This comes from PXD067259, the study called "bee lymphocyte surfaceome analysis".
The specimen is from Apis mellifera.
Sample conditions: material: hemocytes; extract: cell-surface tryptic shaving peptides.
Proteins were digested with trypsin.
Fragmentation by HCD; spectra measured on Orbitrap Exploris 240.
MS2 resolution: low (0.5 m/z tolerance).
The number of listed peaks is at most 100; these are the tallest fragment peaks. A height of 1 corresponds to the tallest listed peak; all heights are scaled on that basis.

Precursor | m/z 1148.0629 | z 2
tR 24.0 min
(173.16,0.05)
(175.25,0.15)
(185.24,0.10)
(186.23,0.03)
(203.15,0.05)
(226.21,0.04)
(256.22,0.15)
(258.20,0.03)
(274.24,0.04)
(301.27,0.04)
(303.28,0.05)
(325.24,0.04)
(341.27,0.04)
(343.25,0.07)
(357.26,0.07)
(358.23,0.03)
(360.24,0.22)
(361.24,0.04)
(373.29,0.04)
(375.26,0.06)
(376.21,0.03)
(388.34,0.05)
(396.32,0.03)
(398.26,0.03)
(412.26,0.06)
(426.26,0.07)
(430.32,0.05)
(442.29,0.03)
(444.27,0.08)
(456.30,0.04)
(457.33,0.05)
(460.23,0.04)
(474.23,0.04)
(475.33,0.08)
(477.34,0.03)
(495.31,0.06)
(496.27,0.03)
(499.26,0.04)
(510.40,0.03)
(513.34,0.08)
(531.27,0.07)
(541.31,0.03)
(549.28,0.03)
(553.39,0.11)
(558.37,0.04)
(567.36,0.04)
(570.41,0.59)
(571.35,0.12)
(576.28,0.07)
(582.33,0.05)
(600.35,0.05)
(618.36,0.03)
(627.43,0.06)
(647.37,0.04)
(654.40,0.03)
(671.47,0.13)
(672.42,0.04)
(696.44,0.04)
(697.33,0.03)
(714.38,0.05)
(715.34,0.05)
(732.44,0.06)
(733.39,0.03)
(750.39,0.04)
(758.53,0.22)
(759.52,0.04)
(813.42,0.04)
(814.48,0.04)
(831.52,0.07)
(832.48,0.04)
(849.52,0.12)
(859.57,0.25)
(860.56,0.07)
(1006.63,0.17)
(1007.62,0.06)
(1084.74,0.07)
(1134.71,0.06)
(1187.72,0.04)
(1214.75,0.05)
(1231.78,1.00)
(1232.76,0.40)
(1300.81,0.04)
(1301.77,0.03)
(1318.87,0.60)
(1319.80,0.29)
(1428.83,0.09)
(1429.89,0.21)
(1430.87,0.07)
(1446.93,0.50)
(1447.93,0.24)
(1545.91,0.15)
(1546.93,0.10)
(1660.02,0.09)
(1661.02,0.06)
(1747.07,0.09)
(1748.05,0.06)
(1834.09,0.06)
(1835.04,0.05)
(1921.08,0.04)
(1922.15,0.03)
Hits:
1) TTATSSSNVQSPQFTSTPIGQR - near certain
Modified residues: none; Molecular formula: C95H155N29O37; Precursor error: -1.1 ppm; Explained intensity: 79%; Cleavages seen: 18 of 21; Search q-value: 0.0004; From protein: Lamin-C isoform X1 (LOC413222, A0A7M7IPV2); Location: 9-30; Species: Apis mellifera; Precursor neutral mass: 2294.111 Da; Residues the ladder does not order: P18-I19, Q21-R22
Peak assignments: 175.25 -> y1 or a2; 185.24 -> b2-H2O; 203.15 -> b2; 256.22 -> b3-H2O; 274.24 -> b3; 303.28 -> y2; 343.25 -> y3-NH3; 357.26 -> b4-H2O; 360.24 -> y3; 361.24 -> y3 isotope; 375.26 -> b4; 444.27 -> b5-H2O; 456.30 -> y4-NH3; 531.27 -> b6-H2O; 549.28 -> b6; 553.39 -> y5-NH3; 570.41 -> y5; 571.35 -> y5 isotope; 618.36 -> b7-H2O; 654.40 -> y6-NH3; 671.47 -> y6; 672.42 -> y6 isotope; 732.44 -> b8-H2O; 750.39 -> b8; 758.53 -> y7; 759.52 -> y7 isotope; 831.52 -> b9-H2O; 849.52 -> b9; 859.57 -> y8; 860.56 -> y8 isotope; 1006.63 -> y9; 1007.62 -> y9 isotope; 1134.71 -> y10; 1214.75 -> y11-NH3; 1231.78 -> y11; 1232.76 -> y11 isotope; 1300.81 -> y12-H2O; 1318.87 -> y12; 1319.80 -> y12 isotope; 1428.83 -> y13-H2O; 1429.89 -> y13-NH3; 1430.87 -> y13-NH3 isotope; 1446.93 -> y13; 1447.93 -> y13 isotope; 1545.91 -> y14; 1546.93 -> y14 isotope; 1660.02 -> y15; 1661.02 -> y15 isotope; 1747.07 -> y16; 1748.05 -> y16 isotope; 1834.09 -> y17; 1835.04 -> y17 isotope; 1921.08 -> y18; 1922.15 -> y18 isotope